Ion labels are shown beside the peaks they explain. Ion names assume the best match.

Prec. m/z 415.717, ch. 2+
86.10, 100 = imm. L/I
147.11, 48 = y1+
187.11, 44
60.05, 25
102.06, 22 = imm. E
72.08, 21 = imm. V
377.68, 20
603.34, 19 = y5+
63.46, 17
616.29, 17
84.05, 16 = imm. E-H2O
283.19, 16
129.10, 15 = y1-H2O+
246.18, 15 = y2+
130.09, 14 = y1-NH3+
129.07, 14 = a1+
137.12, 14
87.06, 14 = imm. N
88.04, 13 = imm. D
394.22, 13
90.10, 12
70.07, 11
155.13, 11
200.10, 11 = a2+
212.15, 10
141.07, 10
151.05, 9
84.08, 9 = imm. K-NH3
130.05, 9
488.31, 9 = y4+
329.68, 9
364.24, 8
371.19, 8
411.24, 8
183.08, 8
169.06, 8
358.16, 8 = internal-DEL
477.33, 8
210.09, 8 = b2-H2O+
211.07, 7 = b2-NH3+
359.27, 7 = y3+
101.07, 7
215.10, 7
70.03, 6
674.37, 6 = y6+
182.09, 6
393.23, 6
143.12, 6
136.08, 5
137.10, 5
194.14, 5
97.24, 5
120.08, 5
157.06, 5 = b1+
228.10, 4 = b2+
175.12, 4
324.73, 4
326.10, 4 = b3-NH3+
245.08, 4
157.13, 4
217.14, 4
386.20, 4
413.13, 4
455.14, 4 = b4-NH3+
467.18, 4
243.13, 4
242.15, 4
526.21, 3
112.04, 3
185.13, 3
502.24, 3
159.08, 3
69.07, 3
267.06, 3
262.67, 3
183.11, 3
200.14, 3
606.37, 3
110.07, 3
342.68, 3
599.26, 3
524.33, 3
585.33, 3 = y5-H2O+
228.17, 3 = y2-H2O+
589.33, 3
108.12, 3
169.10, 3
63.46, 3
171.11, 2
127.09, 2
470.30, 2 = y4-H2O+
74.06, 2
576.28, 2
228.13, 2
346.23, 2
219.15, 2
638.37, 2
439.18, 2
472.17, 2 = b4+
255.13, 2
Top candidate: [+42.0106]-NADELVK
Chance of being right: 0.75
Lower-ranked matches: something unlisted (prob. 0.25)
Measured neutral mass: 829.419 Da

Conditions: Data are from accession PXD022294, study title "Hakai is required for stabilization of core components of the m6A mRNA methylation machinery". The sample was obtained from Drosophila melanogaster. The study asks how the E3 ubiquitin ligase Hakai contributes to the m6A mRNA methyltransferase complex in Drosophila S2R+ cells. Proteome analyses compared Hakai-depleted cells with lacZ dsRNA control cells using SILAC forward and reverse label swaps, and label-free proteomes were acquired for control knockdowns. Conditions of this sample: strain: S2R+; material: cells; silac mix: Hakai knockdown (heavy) vs lacZ control knockdown (light), forward. Digestion of the proteins employed trypsin. The peptide ions were fragmented by HCD; the mass spectrometer was Q Exactive Plus.